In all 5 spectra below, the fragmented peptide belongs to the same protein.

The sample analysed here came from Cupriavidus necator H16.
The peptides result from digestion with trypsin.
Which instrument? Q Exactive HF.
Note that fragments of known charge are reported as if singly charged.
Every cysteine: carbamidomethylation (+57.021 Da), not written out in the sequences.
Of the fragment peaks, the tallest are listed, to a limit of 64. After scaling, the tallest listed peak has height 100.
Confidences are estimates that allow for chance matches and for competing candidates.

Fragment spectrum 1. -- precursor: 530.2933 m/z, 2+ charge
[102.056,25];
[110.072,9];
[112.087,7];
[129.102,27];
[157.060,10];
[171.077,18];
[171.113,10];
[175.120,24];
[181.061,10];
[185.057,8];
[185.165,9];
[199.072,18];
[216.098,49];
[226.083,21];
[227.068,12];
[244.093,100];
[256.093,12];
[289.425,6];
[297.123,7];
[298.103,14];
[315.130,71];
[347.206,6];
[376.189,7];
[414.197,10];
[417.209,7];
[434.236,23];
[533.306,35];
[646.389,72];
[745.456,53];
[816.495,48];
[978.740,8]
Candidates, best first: {"NEAVIVSTAR": "99%"}
Fragment ions: {"b(2)": 244.093, "y(6)": 646.389, "b(3)": 315.130, "y(7)": 745.456, "a(2)": 216.098, "y(8)": 816.495, "y(5)": 533.306, "Imm-E": 102.056, "y(1)": 175.120, "y(4)": 434.236, "b(2)-H2O": 226.083, "b(3)-NH3": 298.103, "b(2)-NH3": 227.068, "int. AV": 171.113, "b(4)": 414.197, "y(4)-NH3": 417.209, "b(3)-H2O": 297.123, "Imm-R-NH3": 112.087, "y(3)": 347.206}

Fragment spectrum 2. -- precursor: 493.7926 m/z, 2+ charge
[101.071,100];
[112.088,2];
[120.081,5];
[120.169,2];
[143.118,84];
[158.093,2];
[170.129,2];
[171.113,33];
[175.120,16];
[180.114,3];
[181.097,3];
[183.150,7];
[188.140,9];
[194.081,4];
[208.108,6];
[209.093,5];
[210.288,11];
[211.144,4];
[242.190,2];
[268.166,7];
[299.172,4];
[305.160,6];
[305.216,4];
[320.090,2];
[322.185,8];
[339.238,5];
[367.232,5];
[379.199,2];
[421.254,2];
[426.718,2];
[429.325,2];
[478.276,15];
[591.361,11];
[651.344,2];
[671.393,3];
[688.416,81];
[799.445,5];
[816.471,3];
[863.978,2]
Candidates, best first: {"GLQPLGVFR": "99%"}
Fragment ions: {"Imm-Q": 101.071, "a(2)": 143.118, "y(6)": 688.416, "b(2)": 171.113, "y(1)": 175.120, "y(4)": 478.276, "y(5)": 591.361, "y(2)": 322.185, "int. PL-CO": 183.150, "int. PLG": 268.166, "y(2)-NH3": 305.160, "Imm-F": 120.081, "y(7)-NH3": 799.445, "int. PLGV": 367.232, "b(3)": 299.172, "int. PL": 211.144, "y(7)": 816.471, "y(6)-NH3": 671.393, "y(1)-NH3": 158.093, "y(3)": 421.254, "b(4)-NH3": 379.199, "Imm-R-NH3": 112.088}

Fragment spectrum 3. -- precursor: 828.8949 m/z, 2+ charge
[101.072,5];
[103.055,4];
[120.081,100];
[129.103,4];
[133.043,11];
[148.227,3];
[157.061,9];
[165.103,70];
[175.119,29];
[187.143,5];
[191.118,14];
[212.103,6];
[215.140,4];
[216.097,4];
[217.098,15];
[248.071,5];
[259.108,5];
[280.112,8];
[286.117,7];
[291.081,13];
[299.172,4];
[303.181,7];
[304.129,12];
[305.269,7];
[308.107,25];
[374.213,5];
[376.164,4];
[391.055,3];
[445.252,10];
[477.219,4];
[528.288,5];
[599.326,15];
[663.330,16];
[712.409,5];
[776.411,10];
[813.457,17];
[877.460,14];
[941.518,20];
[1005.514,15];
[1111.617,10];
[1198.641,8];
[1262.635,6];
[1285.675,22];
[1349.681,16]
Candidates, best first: {"FCSSGLQTIAM(+15.99)AAQR": "99%"}
Fragment ions: {"Imm-F": 120.081, "y(1)": 175.119, "b(2)": 308.107, "y(9)-CH4SO": 941.518, "y(8)-CH4SO": 813.457, "y(6)": 663.330, "y(13)": 1349.681, "y(9)": 1005.514, "y(6)-CH4SO": 599.326, "y(8)": 877.460, "Imm-C(cam)": 133.043, "y(11)-CH4SO": 1111.617, "y(7)": 776.411, "y(4)": 445.252, "a(2)": 280.112, "y(2)": 303.181, "y(12)": 1262.635, "y(5)-CH4SO": 528.288, "int. CS": 248.071, "Imm-Q": 101.072, "y(3)": 374.213, "y(7)-CH4SO": 712.409, "int. TI-CO": 187.143, "int. TI": 215.140, "int. GLQ": 299.172}

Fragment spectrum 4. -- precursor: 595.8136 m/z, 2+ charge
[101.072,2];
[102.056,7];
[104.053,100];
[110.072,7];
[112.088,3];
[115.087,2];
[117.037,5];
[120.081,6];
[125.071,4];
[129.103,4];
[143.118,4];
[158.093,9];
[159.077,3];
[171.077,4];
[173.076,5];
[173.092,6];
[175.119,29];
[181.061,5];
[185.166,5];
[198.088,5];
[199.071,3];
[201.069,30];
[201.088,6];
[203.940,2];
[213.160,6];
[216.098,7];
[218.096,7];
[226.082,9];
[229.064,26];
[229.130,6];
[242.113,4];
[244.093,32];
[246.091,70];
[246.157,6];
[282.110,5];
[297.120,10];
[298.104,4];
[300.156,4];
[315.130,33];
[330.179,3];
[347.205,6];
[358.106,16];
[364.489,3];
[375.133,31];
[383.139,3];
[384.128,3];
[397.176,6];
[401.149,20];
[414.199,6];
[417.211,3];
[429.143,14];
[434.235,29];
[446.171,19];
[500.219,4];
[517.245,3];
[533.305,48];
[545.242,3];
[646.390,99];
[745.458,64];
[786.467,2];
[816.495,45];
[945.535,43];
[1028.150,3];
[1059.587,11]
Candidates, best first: {"MNEAVIVSTAR": "99%"}
Fragment ions: {"Imm-M": 104.053, "y(6)": 646.390, "b(2)": 246.091, "y(7)": 745.458, "y(5)": 533.305, "y(8)": 816.495, "y(9)": 945.535, "int. NEA": 315.130, "int. NE": 244.093, "b(3)": 375.133, "y(4)": 434.235, "y(1)": 175.119, "b(2)-NH3": 229.064, "b(4)": 446.171, "b(3)-NH3": 358.106, "b(4)-NH3": 429.143, "y(10)": 1059.587, "int. NEA-H2O": 297.120, "int. NE-H2O": 226.082, "y(1)-NH3": 158.093, "Imm-E": 102.056, "a(2)": 218.096, "int. NE-CO": 216.098, "y(2)-NH3": 229.130, "int. NEAV": 414.199, "int. TA": 173.092, "y(3)": 347.205, "int. EA": 201.088, "y(2)": 246.157, "int. VI": 213.160, "int. VI-CO": 185.166, "int. EAV": 300.156, "y(3)-NH3": 330.179, "y(4)-NH3": 417.211, "a(5)": 517.245, "b(5)": 545.242, "Imm-R-NH3": 112.088}

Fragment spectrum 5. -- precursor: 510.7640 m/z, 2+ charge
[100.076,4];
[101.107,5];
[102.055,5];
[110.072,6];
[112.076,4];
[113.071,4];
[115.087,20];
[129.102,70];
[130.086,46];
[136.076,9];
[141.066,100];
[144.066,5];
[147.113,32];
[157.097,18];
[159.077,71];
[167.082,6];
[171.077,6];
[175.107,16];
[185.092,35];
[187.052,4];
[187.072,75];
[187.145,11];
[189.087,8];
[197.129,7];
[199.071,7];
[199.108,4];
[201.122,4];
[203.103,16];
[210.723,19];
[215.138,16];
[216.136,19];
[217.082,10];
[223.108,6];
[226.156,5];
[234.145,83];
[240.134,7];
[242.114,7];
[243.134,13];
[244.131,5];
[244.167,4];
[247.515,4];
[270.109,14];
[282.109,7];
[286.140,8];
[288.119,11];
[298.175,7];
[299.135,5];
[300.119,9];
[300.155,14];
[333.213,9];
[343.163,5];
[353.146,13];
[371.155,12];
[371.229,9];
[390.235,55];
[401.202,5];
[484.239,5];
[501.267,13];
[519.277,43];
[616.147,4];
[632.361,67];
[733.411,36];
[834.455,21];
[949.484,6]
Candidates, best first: {"ADTTLEGVSK": "99%"}
Fragment ions: {"y(2)": 234.145, "b(2)": 187.072, "a(2)": 159.077, "y(1)-H2O": 129.102, "y(6)": 632.361, "y(4)": 390.235, "y(1)-NH3": 130.086, "y(5)": 519.277, "y(7)": 733.411, "int. TT-H2O": 185.092, "y(1)": 147.113, "y(8)": 834.455, "y(2)-H2O": 216.136, "int. GV": 157.097, "int. TT-CO": 175.107, "int. TL": 215.138, "int. TT": 203.103, "int. LEG": 300.155, "b(3)-H2O": 270.109, "int. LE": 243.134, "y(5)-H2O": 501.267, "b(4)-H2O": 371.155, "b(3)": 288.119, "int. TL-CO": 187.145, "int. DT": 217.082, "y(3)": 333.213, "int. DT-CO": 189.087, "int. EGV": 286.140, "int. TL-H2O": 197.129, "int. DT-H2O": 199.071, "y(9)": 949.484, "b(5)-H2O": 484.239, "Imm-K": 101.107, "int. GVS": 244.131, "Imm-E": 102.055, "int. TLEG": 401.202}

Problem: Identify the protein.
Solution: Acetyl-CoA C-acyltransferase (H16_A1528, Q0KBG1).

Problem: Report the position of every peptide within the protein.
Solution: MNEAVIVSTAR (1-11), NEAVIVSTAR (2-11), FCSSGLQTIAMAAQR (89-103), ADTTLEGVSK (222-231), GLQPLGVFR (268-276).

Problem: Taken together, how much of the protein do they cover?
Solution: Residue count: 45 covered of 392 total (11%).